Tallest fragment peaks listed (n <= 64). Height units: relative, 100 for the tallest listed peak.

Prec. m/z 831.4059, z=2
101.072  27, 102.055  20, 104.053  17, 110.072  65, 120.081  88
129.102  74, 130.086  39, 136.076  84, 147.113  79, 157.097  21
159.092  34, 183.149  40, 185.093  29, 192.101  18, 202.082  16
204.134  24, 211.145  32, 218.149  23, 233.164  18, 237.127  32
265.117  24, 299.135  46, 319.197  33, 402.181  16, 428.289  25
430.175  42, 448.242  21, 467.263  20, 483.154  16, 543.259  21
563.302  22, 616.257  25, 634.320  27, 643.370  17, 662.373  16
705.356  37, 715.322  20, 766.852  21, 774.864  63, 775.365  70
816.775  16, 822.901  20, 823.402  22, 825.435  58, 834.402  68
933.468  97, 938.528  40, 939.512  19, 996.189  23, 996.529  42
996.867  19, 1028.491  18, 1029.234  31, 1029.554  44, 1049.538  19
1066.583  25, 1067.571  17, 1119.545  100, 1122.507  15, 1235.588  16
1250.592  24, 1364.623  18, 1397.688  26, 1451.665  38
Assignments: 102.055 -> immonium E; 104.053 -> immonium M; 129.102 -> y1-H2O; 130.086 -> y1-NH3; 147.113 -> y1; 159.092 -> immonium W; 183.149 -> a2; 211.145 -> b2; 218.149 -> y2; 299.135 -> internal-PSN; 319.197 -> y3; 430.175 -> internal-PSNM; 448.242 -> y4; 543.259 -> b5; 616.257 -> internal-PSNMW; 634.320 -> y5; 705.356 -> y6; 715.322 -> internal-PSNMWV; 774.864 -> y13++; 775.365 -> y13++ M+1; 822.901 -> parent-NH3++; 823.402 -> parent-NH3++ M+1; 834.402 -> y7; 933.468 -> y8; 1028.491 -> b9; 1119.545 -> y9; 1250.592 -> y10; 1364.623 -> y11; 1451.665 -> y12
Possible identities:
1. IPSNMWVEAWETAK - 99%
Modified residues: none
Calculated monoisotopic mass: 1660.7919 Da
Intensity explained: 54%
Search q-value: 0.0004
Protein's organism: Mus musculus
Precursor neutral mass: 1660.797 Da

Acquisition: In terms of species, the sample is from Mus musculus. enzyme=trypsin. Peptides were fragmented with HCD and the spectra were recorded on Q Exactive HF.